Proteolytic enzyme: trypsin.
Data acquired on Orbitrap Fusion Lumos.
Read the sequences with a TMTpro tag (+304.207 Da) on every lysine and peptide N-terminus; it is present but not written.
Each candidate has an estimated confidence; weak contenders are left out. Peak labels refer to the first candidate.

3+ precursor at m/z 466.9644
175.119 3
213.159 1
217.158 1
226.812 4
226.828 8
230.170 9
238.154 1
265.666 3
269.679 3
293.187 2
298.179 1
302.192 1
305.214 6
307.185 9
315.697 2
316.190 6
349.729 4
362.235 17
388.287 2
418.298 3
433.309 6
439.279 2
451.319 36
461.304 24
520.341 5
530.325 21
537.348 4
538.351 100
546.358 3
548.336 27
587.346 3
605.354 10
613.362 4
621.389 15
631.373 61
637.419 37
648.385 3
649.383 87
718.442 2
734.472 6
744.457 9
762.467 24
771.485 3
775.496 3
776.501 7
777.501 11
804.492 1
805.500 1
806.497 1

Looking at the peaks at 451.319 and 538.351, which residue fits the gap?
Gap 87.032: serine (S), residue mass 87.032.

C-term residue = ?
Lysine, symbol K.

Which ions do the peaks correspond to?
- y2, 538.351
- b4, 649.383
- b4-18, 631.373
- y3, 637.419
- y1, 451.319
- b3, 548.336
- b5, 762.467
- b2, 461.304
- b3-18, 530.325
- b1, 362.235
- a4, 621.389
- b5-18, 744.457
- a5, 734.472
- cleaved tag, 305.214
- a2, 433.309
- a3, 520.341
- y2^2, 269.679
- int. IV, 213.159

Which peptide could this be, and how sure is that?
GVSTIVSK, 99%